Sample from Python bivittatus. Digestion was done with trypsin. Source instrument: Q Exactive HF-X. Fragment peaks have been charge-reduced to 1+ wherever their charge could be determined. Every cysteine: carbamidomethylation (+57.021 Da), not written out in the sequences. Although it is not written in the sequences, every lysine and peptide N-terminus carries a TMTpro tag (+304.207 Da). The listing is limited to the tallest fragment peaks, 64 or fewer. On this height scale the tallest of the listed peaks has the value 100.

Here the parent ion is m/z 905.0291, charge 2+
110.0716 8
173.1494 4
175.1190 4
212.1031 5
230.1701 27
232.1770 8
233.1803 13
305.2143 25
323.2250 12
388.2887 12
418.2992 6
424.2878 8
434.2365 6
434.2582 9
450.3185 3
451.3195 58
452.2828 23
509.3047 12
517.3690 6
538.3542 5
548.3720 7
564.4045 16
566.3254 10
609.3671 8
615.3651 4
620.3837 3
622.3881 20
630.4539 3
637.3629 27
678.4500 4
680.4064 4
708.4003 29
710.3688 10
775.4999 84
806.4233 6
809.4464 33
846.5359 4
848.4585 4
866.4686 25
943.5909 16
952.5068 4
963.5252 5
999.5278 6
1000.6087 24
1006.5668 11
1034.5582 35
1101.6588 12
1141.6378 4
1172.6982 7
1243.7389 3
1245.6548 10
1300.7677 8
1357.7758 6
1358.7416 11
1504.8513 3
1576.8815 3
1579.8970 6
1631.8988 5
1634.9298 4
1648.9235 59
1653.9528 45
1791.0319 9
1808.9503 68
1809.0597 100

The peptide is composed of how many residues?
13 amino acid residues.

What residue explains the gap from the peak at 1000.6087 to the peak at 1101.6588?
The distance between the peaks is 101.0501, which fits the residue mass of threonine (T), 101.0477.

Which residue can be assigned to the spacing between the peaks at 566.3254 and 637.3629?
The residue mass of alanine (A) is 71.0371, which matches the gap of 71.0375.

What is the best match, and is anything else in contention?
FGGAATGPAPNIK, 99%

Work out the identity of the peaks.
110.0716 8 unassigned
173.1494 4 unassigned
175.1190 4 unassigned
212.1031 5 int. PN
230.1701 27 unassigned
232.1770 8 unassigned
233.1803 13 unassigned
305.2143 25 whole tag
323.2250 12 unassigned
388.2887 12 unassigned
418.2992 6 unassigned
424.2878 8 a1
434.2365 6 unassigned
434.2582 9 unassigned
450.3185 3 unassigned
451.3195 58 y1
452.2828 23 b1
509.3047 12 b2
517.3690 6 unassigned
538.3542 5 unassigned
548.3720 7 unassigned
564.4045 16 y2
566.3254 10 b3
609.3671 8 a4
615.3651 4 unassigned
620.3837 3 unassigned
622.3881 20 unassigned
630.4539 3 unassigned
637.3629 27 b4
678.4500 4 y3
680.4064 4 a5
708.4003 29 b5
710.3688 10 unassigned
775.4999 84 y4
806.4233 6 unassigned
809.4464 33 b6
846.5359 4 y5
848.4585 4 b7-H2O
866.4686 25 b7
943.5909 16 y6
952.5068 4 unassigned
963.5252 5 b8
999.5278 6 unassigned
1000.6087 24 y7
1006.5668 11 a9
1034.5582 35 b9
1101.6588 12 y8
1141.6378 4 unassigned
1172.6982 7 y9
1243.7389 3 y10
1245.6548 10 b11
1300.7677 8 unassigned
1357.7758 6 y12
1358.7416 11 b12
1504.8513 3 unassigned
1576.8815 3 unassigned
1579.8970 6 unassigned
1631.8988 5 unassigned
1634.9298 4 unassigned
1648.9235 59 unassigned
1653.9528 45 unassigned
1791.0319 9 unassigned
1808.9503 68 unassigned
1809.0597 100 p

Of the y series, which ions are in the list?
y1, y2, y3, y4, y5, y6, y7, y8, y9, y10 and y12.

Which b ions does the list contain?
b1, b2, b3, b4, b5, b6, b7, b8, b9, b11 and b12.

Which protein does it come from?
Smoothelin-like protein 1 (SMTNL1, A0A9F5MW76), residues 279 to 291.

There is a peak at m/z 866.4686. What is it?
m/z 866.4686 is labelled b7, which refers to the first 7 residues (FGGAATG), charge 1+.